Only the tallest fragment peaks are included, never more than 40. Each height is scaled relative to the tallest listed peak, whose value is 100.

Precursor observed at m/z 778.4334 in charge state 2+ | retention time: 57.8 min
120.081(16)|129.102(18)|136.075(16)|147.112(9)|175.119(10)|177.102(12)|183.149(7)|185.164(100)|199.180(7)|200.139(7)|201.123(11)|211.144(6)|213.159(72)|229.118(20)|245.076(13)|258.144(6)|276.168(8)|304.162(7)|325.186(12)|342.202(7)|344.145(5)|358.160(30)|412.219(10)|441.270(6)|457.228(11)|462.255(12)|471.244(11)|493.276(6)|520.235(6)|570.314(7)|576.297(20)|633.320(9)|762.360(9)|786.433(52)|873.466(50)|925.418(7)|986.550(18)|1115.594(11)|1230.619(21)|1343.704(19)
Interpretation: VILDELSPINSVEK (very high)
Molecular formula: C69H118N16O24
Share of listed intensity explained: 80%
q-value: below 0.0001
Protein: NADH dehydrogenase subunit 9-ribosomal protein S14 fusion protein (nad9-rps14, A0A6G7IVZ7)
Position in protein: 85-98
Taxon: Phaeodactylum tricornutum
Peaks accounted for: 129.102 (y1-H2O), 147.112 (y1), 183.149 (int(PI-CO)), 185.164 (a2), 201.123 (int(LS)), 211.144 (int(PI)), 213.159 (b2), 229.118 (int(LD)), 245.076 (int(DE)), 258.144 (y2-H2O), 325.186 (int(PIN)), 342.202 (int(ILD)), 358.160 (int(LDE)), 412.219 (int(SPIN)), 441.270 (b4), 462.255 (y4), 471.244 (int(ILDE)), 570.314 (b5), 576.297 (y5), 786.433 (y7), 873.466 (y8), 986.550 (y9), 1115.594 (y10), 1230.619 (y11), 1343.704 (y12)

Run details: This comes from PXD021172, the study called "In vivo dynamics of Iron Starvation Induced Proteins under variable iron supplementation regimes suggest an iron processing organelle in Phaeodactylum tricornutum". The sample is from Phaeodactylum tricornutum. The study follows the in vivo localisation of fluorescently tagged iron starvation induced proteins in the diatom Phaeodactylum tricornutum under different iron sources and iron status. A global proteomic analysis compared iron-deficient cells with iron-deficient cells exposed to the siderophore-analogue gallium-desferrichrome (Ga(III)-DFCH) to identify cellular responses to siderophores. Sample details: material: cells. Peptides were generated by digestion with trypsin. The data come from Q Exactive Plus.